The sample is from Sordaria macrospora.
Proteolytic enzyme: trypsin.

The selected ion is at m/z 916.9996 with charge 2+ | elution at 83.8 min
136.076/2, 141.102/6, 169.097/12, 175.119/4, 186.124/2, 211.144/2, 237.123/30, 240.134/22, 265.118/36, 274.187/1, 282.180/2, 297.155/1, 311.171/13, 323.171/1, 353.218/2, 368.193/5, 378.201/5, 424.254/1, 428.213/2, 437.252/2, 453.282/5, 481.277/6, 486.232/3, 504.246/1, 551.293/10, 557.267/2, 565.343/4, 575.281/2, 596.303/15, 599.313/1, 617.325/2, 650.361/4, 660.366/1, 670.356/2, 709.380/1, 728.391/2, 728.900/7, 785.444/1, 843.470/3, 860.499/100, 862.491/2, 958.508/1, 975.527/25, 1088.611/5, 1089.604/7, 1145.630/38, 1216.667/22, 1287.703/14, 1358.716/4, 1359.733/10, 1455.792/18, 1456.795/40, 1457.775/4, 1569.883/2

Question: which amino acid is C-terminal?
Arginine, symbol R.

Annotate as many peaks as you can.
ion	m/z
imm(Y)	136.076
internal-PA-28	141.102
internal-PA	169.097
y1	175.119
internal-LP	211.144
a2	237.123
internal-PAA	240.134
b2	265.118
y2	274.187
internal-LPA	282.180
internal-PAAA	311.171
internal-LPAA	353.218
internal-PAAAG	368.193
b3	378.201
internal-PLVN	424.254
y3	437.252
internal-PAAAGL	481.277
y4	551.293
b6-18	599.313
b6	617.325
y5	650.361
b7-18	670.356
y7-17	843.470
y7	860.499
y8	975.527
y9	1088.611
y10	1145.630
y11	1216.667
y12	1287.703
y14	1455.792

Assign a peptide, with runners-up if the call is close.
{"TYLPAAAGLDPLVNYVR": "99%"}

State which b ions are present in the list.
b2, b3 and b6.

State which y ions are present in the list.
y1, y2, y3, y4, y5, y7, y8, y9, y10, y11, y12 and y14.

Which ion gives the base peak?
You are looking at y7 at m/z 860.499, which corresponds to the last 7 residues (PLVNYVR), charge 1+.

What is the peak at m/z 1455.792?
The annotation at m/z 1455.792 is y14, which stands for the last 14 residues (PAAAGLDPLVNYVR), charge 1+.